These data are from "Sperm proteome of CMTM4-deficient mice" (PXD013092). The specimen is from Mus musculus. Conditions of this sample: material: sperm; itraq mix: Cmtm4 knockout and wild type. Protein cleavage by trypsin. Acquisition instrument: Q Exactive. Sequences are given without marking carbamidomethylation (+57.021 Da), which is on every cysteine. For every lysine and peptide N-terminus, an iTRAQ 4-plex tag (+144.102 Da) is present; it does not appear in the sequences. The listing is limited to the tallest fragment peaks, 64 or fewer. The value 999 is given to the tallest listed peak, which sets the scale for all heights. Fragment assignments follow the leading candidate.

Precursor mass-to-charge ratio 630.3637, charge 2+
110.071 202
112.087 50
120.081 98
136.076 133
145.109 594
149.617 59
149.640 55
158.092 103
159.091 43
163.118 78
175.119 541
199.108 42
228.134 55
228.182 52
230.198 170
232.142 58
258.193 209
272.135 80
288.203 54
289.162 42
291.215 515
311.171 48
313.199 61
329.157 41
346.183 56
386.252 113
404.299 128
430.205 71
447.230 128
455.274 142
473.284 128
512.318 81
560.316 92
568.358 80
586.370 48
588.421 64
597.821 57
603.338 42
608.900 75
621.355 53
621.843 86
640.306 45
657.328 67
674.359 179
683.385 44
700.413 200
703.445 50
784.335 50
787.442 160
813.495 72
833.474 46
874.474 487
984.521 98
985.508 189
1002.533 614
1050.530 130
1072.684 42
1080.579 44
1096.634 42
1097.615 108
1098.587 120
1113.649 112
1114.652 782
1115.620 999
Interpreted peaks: {"1002.533": "y9", "145.109": "cleaved tag", "175.119": "y1", "874.474": "y8", "258.193": "b1", "700.413": "b5", "985.508": "y9-NH3", "674.359": "y6", "230.198": "a1", "787.442": "y7", "455.274": "b3-H2O", "447.230": "y4", "473.284": "b3", "386.252": "b2", "158.092": "y1-NH3", "984.521": "y9-H2O", "560.316": "y5", "272.135": "y2-NH3", "568.358": "b4-H2O", "813.495": "b6", "430.205": "y4-NH3", "657.328": "y6-NH3", "346.183": "y3", "228.134": "int LN", "621.355": "parent-H2O²⁺", "112.087": "immonium R-NH3", "586.370": "b4", "683.385": "b5-NH3", "289.162": "y2", "329.157": "y3-NH3"}
Match: LQSLNLTGNR - 0.99
Modifications: only the fixed ones | Formula: C50[13C]3H94N17[15N]O17 | Precursor mass error: +1.0 ppm | Matched intensity: 52% | Bond coverage: 9 of 9 | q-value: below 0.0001 | From protein: Leucine-rich repeat-containing protein 47 (Lrrc47, Q505F5) | Species: Mus musculus | Precursor neutral mass: 1258.713 Da | Residues the ladder does not order: none